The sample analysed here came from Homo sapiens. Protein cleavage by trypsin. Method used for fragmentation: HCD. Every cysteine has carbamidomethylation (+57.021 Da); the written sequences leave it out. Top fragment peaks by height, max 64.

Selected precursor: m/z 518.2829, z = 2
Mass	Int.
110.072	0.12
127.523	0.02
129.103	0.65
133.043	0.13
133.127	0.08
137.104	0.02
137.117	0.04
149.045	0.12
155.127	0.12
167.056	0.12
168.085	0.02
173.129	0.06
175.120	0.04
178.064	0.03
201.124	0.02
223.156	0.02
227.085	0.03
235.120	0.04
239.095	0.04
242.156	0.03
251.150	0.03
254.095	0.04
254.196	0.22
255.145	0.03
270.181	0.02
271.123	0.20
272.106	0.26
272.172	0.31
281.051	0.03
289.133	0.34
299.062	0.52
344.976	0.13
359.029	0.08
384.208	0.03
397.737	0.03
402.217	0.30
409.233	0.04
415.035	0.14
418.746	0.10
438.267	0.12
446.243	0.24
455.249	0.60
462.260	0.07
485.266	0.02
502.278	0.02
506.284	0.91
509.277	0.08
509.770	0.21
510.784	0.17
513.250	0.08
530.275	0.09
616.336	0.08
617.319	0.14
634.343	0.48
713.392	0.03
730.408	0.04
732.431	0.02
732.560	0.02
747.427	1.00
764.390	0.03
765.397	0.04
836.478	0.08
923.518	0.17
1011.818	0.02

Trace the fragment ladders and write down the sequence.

Taking the precursor at m/z 518.2829 with its charge of 2+, we get a neutral mass of 1034.551 Da.

y ladder from the C-terminus, baseline water + proton = 19.018:
y1 175.120: +156.102 = R
y2 272.172: +97.052 = P
y3 409.233: +137.061 = H
y4 506.284: +97.051 = P
y5 634.343: +128.059 = Q
y6 747.427: +113.084 = L/I
From: last y ion; to: whole peptide (MH+); difference: 288.13 = possibly C(+57.02) + K

b ladder (N-terminus first), start = proton (1.007):
b2 289.133: +288.126 = possibly C(+57.02) + K
b3 402.217: +113.084 = L/I
b4 530.275: +128.058 = Q
b6 764.390: +234.115 = possibly A + Y, or F + S, or H + P
MH+ minus water minus the last b ion: 253.16 = possibly P + R

From these steps alone: [288.126 Da]LQPHPR. Leu and Ile weigh the same, so both are written L.

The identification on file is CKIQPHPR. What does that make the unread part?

Gap 288.126 -> C(cam)K (288.126)
Its calculated mass is 1034.544 Da, and the precursor gives 1034.551.

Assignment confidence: high, 99%
Fragment ions: 110.072 (imm H), 133.043 (a1), 175.120 (y1), 235.120 (internal PH), 255.145 (y2-NH3), 271.123 (b2-H2O), 272.106 (b2-NH3), 272.172 (y2), 289.133 (b2), 384.208 (b3-H2O), 402.217 (b3), 409.233 (y3), 438.267 (y7++), 502.278 (a4), 506.284 (y4), 509.277 (p-H2O++), 509.770 (p-NH3++), 513.250 (b4-NH3), 530.275 (b4), 617.319 (y5-NH3), 634.343 (y5), 730.408 (y6-NH3), 747.427 (y6), 764.390 (b6)